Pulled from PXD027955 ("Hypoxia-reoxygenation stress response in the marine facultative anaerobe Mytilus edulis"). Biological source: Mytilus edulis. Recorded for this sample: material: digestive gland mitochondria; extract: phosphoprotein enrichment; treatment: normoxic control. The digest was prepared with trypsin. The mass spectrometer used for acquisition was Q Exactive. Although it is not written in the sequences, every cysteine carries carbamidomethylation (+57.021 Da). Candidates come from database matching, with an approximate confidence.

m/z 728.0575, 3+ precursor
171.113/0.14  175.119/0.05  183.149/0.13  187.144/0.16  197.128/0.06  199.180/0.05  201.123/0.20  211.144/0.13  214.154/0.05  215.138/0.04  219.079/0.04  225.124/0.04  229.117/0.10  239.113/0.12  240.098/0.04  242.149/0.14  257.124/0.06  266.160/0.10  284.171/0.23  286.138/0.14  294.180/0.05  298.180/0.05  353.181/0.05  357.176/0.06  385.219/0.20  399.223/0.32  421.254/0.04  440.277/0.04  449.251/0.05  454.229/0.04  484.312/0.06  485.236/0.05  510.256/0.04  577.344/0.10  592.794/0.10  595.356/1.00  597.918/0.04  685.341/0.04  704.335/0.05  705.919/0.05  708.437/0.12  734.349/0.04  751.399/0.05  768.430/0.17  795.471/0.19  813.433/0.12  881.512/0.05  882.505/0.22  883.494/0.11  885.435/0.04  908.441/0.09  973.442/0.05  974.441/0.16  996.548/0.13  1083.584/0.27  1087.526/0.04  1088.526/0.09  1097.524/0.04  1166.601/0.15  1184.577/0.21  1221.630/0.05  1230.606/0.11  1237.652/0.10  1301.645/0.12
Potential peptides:
- LGLDLQQLAM[Oxidation]SNSSLPLTHK (0.99)
Mods: oxidation on M10
Theoretical neutral mass: 2181.1464 Da
Error: +2.0 ppm
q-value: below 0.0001
From protein: EFR3 (MEDL_44785, A0A8S3TLF2)
Protein positions: 564-583
Order taken from the database: L1-G2, L3-D4, L5-Q7, P16-L17, H19-K20
Fragment ions:
171.113/0.14 [b2]  175.119/0.05 [unassigned]  183.149/0.13 [int. LP-CO]  187.144/0.16 [int. LT-CO]  197.128/0.06 [int. LT-H2O]  199.180/0.05 [unassigned]  201.123/0.20 [int. SL]  211.144/0.13 [int. LP]  214.154/0.05 [int. LQ-CO]  215.138/0.04 [int. LT]  219.079/0.04 [int. AM[Oxidation]]  225.124/0.04 [unassigned]  229.117/0.10 [int. LD]  239.113/0.12 [int. TH]  240.098/0.04 [unassigned]  242.149/0.14 [int. LQ]  257.124/0.06 [int. QQ]  266.160/0.10 [y2-H2O]  284.171/0.23 [y2]  286.138/0.14 [int. GLD]  294.180/0.05 [unassigned]  298.180/0.05 [y5²⁺]  353.181/0.05 [unassigned]  357.176/0.06 [int. DLQ]  385.219/0.20 [y3]  399.223/0.32 [b4]  421.254/0.04 [unassigned]  440.277/0.04 [unassigned]  449.251/0.05 [int. PLTH]  454.229/0.04 [unassigned]  484.312/0.06 [unassigned]  485.236/0.05 [int. DLQQ]  510.256/0.04 [unassigned]  577.344/0.10 [y5-H2O]  592.794/0.10 [unassigned]  595.356/1.00 [y5]  597.918/0.04 [unassigned]  685.341/0.04 [unassigned]  704.335/0.05 [unassigned]  705.919/0.05 [unassigned]  708.437/0.12 [y6]  734.349/0.04 [unassigned]  751.399/0.05 [b7-NH3]  768.430/0.17 [b7]  795.471/0.19 [y7]  813.433/0.12 [unassigned]  881.512/0.05 [b8]  882.505/0.22 [y8]  883.494/0.11 [unassigned]  885.435/0.04 [unassigned]  908.441/0.09 [unassigned]  973.442/0.05 [unassigned]  974.441/0.16 [unassigned]  996.548/0.13 [y9]  1083.584/0.27 [y10]  1087.526/0.04 [unassigned]  1088.526/0.09 [unassigned]  1097.524/0.04 [unassigned]  1166.601/0.15 [unassigned]  1184.577/0.21 [unassigned]  1221.630/0.05 [unassigned]  1230.606/0.11 [y11]  1237.652/0.10 [y12-CH4SO]  1301.645/0.12 [y12]